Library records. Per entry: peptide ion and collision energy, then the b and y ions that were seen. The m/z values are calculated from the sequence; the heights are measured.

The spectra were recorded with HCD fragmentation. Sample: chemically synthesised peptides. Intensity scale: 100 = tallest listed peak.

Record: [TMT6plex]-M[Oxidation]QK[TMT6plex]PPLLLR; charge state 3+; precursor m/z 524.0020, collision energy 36
175.119   100 "y1+"
288.203   2 "y2+"
354.742   4 "y6++"
377.206   4 "b1+"
401.287   4 "y3+"
431.765   28 "b3++"
480.291   4 "b4++"
533.371   15 "y7++"
585.359   28 "b6++"
597.400   32 "y8++"
611.424   11 "y5+"
641.901   26 "b7++"
698.444   9 "b8++"
708.477   57 "y6+"

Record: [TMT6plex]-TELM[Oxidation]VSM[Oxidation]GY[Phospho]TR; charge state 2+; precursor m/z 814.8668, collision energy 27
175.119   68 "y1+"
276.167   19 "y2+"
331.218   58 "b1+"
460.260   100 "b2+"
573.345   58 "b3+"
576.218   32 "y4+"
720.380   47 "b4+"
723.253   16 "y5+"
810.285   69 "y6+"
819.448   85 "b5+"
906.480   24 "b6+"
909.354   27 "y7+"
1053.516   12 "b7+"
1056.389   16 "y8+"
1169.473   30 "y9+"
1454.615   16 "b10+"

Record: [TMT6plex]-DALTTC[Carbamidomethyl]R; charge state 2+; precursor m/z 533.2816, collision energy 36
175.119   92 "y1+"
345.197   56 "b1+"
416.234   40 "b2+"
529.318   69 "b3+"
537.245   20 "y4+"
630.366   57 "b4+"
650.329   23 "y5+"
721.366   100 "y6+"
731.414   40 "b5+"

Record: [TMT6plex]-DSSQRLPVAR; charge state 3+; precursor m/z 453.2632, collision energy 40
175.119   86 "y1+"
221.642   10 "y4++"
246.156   14 "y2+"
345.197   21 "b1+"
356.235   3 "y6++"
402.214   56 "b5++"
420.264   2 "y7++"
432.229   22 "b2+"
442.277   100 "y4+"
458.756   22 "b6++"
463.780   4 "y8++"
507.296   50 "y9++"
519.261   33 "b3+"
555.361   33 "y5+"
556.817   15 "b8++"
592.335   8 "b9++"
647.320   21 "b4+"

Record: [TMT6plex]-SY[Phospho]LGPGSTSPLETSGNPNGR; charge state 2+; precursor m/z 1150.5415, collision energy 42
175.119   27 "y1+"
232.140   16 "y2+"
317.202   100 "b1+"
346.183   5 "y3+"
443.236   61 "y4+"
557.279   6 "y5+"
560.232   43 "b2+"
614.300   18 "y6+"
673.316   30 "b3+"
701.333   20 "y7+"
730.337   36 "b4+"
802.380   30 "y8+"
884.412   7 "b6+"
931.423   8 "y9+"
1141.560   20 "y11+"
1228.592   9 "y12+"

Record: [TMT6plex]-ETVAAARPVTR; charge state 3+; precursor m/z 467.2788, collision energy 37
175.119   55 "y1+"
236.648   9 "y4++"
276.167   6 "y2+"
314.698   2 "y5++"
350.217   3 "y6++"
359.213   20 "b1+"
375.235   8 "y3+"
385.735   3 "y7++"
421.254   4 "y8++"
460.260   61 "b2+"
464.774   25 "b7++"
470.788   8 "y9++"
472.288   100 "y4+"
521.312   26 "y10++"
559.329   67 "b3+"
562.835   10 "b9++"
613.359   15 "b10++"
630.366   69 "b4+"
699.426   2 "y6+"
701.403   40 "b5+"
770.463   3 "y7+"
772.440   13 "b6+"
841.500   8 "y8+"
940.569   2 "y9+"
1025.594   7 "b8+"
1041.616   5 "y10+"

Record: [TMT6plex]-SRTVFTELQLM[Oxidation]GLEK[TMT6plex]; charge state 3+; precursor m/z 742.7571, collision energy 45
237.155   4 "b2++"
287.679   7 "b3++"
317.202   6 "b1+"
337.213   3 "b4++"
376.276   100 "y1+"
410.748   8 "b5++"
461.271   13 "b6++"
473.303   6 "b2+"
505.318   55 "y2+"
525.793   91 "b7++"
574.351   4 "b3+"
582.335   27 "b8++"
618.402   15 "y3+"
646.364   31 "b9++"
673.419   5 "b4+"
675.424   56 "y4+"
702.906   3 "b10++"
776.424   3 "b11++"
820.488   13 "b5+"
822.459   3 "y5+"
921.536   12 "b6+"
1050.578   63 "b7+"
1163.662   15 "b8+"
1291.721   10 "b9+"

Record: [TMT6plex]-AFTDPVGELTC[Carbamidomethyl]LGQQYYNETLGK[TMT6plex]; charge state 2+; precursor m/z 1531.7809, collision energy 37
301.207   23 "b1+"
376.276   17 "y1+"
433.297   24 "y2+"
448.276   14 "b2+"
546.381   11 "y3+"
549.323   10 "b3+"
647.429   10 "y4+"
664.350   100 "b4+"
761.403   4 "b5+"
776.472   7 "y5+"
860.472   9 "b6+"
890.514   10 "y6+"
917.493   2 "b7+"
1046.536   7 "b8+"
1053.578   6 "y7+"
1159.620   3 "b9+"
1216.641   5 "y8+"
1260.667   2 "b10+"
1344.700   2 "y9+"
1529.780   3 "y11+"

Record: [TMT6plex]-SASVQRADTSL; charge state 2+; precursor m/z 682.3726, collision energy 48
132.102   10 "y1+"
219.134   15 "y2+"
317.202   30 "b1+"
388.239   30 "b2+"
429.753   13 "b6++"
465.272   1 "b7++"
475.271   100 "b3+"
522.785   17 "b8++"
574.340   50 "b4+"
616.825   2 "b10++"
662.347   3 "y6+"
702.398   19 "b5+"
790.405   3 "y7+"
976.506   2 "y9+"
1047.543   2 "y10+"

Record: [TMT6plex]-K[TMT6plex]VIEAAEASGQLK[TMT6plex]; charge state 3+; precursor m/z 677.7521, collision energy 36
245.184   1 "y2++"
294.218   15 "b1++"
309.213   1 "y3++"
343.752   36 "b2++"
376.276   78 "y1+"
381.240   1 "y5++"
400.294   39 "b3++"
416.758   1 "y6++"
464.815   98 "b4++"
489.360   50 "y2+"
500.334   87 "b5++"
535.852   76 "b6++"
587.428   7 "b1+"
600.374   100 "b7++"
617.418   10 "y3+"
635.892   47 "b8++"
674.440   29 "y4+"
679.408   16 "b9++"
686.497   4 "b2+"
707.919   5 "b10++"
761.472   30 "y5+"
771.948   8 "b11++"
799.581   3 "b3+"
828.490   2 "b12++"
832.509   18 "y6+"
928.623   5 "b4+"
961.552   7 "y7+"
999.660   4 "b5+"
1032.589   4 "y8+"
1070.697   3 "b6+"
1103.626   3 "y9+"
1199.740   2 "b7+"